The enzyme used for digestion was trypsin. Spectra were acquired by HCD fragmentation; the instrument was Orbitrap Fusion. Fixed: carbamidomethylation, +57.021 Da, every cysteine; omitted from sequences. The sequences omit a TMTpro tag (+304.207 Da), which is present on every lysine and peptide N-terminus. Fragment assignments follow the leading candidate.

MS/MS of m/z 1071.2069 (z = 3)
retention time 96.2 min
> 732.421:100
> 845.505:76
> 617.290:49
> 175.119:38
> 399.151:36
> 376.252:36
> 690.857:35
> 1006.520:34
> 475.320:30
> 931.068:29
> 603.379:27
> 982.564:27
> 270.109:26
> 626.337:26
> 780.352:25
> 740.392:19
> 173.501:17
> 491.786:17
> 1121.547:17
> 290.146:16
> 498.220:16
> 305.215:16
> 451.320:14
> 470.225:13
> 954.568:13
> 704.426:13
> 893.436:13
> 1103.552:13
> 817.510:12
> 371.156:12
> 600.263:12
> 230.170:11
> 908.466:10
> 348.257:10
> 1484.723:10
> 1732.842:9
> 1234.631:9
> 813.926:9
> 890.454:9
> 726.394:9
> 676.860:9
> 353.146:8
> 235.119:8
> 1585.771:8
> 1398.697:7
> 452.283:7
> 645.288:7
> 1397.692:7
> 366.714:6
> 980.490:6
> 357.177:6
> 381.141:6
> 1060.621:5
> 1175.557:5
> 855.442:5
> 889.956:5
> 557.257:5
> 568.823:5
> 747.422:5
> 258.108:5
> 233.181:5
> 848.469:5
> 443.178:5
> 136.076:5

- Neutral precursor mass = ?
  In daltons, 3210.599, from (m/z − 1.00728) × 3.

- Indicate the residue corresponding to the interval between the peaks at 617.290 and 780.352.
  Here the gap is 163.062, a match for tyrosine (Y) with its residue mass of 163.063.

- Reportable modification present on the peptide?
  None.

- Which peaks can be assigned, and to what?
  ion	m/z
immonium Y	136.076
y1	175.119
internal HP	235.119
internal QE	258.108
internal PGD	270.109
y2	290.146
cleaved tag	305.215
a1	348.257
internal VQE	357.177
b1	376.252
internal PGDE	399.151
internal PTED	443.178
b2	475.320
b6++	491.786
internal PGDEV	498.220
b8++	568.823
y5-NH3	600.263
b3	603.379
y5	617.290
b9++	626.337
internal PGDEVF	645.288
b10++	690.857
a4	704.426
b4	732.421
b11++	740.392
y6	780.352
b12++	813.926
a5	817.510
b5	845.505
b13-H2O++	855.442
y7	893.436
a6	954.568
b15-H2O++	980.490
b6	982.564
y8	1006.520
b17++	1103.552
y9	1121.547
y20-NH3++	1175.557
y10	1234.631
y11	1397.692
y11 M+1	1398.697
y12	1484.723
y13	1585.771
y14	1732.842

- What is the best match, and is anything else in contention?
  AVQEIHPGDEVFTSYIDLLYPTEDR (confidence 99%)

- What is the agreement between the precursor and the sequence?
  Referenced to the computed m/z of 1071.2088, the error is -1.8 ppm.

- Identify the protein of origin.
  N-lysine methyltransferase SMYD2 (Smyd2, Q7M6Z3), residues 226 to 250.